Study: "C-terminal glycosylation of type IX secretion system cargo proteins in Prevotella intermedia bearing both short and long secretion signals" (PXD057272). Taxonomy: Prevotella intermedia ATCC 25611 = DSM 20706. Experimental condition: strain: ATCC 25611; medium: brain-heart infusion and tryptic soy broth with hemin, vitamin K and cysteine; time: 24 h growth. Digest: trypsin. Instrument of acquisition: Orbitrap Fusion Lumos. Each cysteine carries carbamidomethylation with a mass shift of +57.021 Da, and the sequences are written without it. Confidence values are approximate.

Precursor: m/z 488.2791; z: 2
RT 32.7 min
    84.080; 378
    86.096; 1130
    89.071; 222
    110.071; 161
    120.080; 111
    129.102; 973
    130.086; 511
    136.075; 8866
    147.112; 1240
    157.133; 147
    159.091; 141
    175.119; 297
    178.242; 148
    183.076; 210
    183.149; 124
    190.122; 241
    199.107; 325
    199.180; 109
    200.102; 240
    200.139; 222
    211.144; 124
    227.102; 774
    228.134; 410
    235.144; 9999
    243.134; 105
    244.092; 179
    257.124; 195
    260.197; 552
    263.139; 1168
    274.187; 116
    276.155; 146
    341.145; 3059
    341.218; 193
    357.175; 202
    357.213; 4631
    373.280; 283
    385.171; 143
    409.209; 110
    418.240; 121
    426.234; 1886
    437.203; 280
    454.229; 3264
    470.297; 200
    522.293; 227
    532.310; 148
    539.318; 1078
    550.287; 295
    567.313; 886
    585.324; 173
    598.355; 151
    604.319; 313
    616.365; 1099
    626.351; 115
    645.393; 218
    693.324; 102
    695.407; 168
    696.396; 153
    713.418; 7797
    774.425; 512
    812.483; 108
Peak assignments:
147.112  y1
260.197  y2
373.280  y3
616.365  y5
713.418  y6
357.213  y6++
812.483  y7
263.139  b2
129.102  y1-H2O
130.086  y1-NH3
470.297  y4-NH3
598.355  y5-H2O
695.407  y6-H2O
696.396  y6-NH3
235.144  a2
199.107  int PE-CO
200.139  int NI-CO
227.102  int PE
228.134  int NI
244.092  int EN
341.145  int PEN
341.218  int NIL
357.175  int ENI
454.229  int PENI
567.313  int PENIL
84.080  immonium K-NH3
86.096  immonium L/I
136.075  immonium Y
Best match: YVPENILK
Certainty: confident, 99%
Theoretical neutral mass: 974.5437 Da | Error: -0.0 ppm | Explained intensity: 85% | Bonds covered: 6 of 7 | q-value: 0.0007 | Measured neutral mass: 974.544 Da